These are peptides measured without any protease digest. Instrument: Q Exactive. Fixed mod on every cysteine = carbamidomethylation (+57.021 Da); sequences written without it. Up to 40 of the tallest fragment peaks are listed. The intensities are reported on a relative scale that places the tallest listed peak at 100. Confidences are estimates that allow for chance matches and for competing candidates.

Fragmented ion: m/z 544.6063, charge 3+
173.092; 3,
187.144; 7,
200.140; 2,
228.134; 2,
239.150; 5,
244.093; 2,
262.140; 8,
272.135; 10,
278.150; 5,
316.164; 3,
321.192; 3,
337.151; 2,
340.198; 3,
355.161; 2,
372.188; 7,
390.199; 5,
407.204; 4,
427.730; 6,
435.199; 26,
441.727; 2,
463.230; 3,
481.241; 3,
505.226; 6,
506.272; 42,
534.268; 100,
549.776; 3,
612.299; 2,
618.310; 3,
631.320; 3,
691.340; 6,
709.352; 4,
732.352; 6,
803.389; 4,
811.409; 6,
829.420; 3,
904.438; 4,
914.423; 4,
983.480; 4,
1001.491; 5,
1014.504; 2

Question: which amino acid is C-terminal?
Residue: aspartate (D).

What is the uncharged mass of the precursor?
It comes to 1630.797 Da, via (m/z − 1.00728) × 3.

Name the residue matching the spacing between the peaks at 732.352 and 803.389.
The distance between the peaks is 71.037, which fits the residue mass of alanine (A), 71.037.

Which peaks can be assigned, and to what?
534.268 (b4), 506.272 (a4), 435.199 (b3), 272.135 (b2), 262.140 (y2), 372.188 (y3-H2O), 732.352 (y6), 505.226 (y4), 811.409 (b7-H2O), 390.199 (y3), 1001.491 (y9), 803.389 (y7), 983.480 (y9-H2O), 407.204 (a3), 904.438 (y8), 618.310 (y5), 481.241 (internal PPTAN), 829.420 (b7), 316.164 (b5++), 173.092 (internal TA), 631.320 (b5), 549.776 (y10++), 612.299 (internal PTANLD), 1014.504 (b9), 441.727 (b8-H2O++), 244.093 (internal DQ), 228.134 (internal NL), 200.140 (internal NL-CO)

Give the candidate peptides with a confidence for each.
RDYVPPTANLDQKD
Probability correct: 99%
Not ruled out: none

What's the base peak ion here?
Peak m/z 534.268 -> b4: the first 4 residues (RDYV), charge 1+.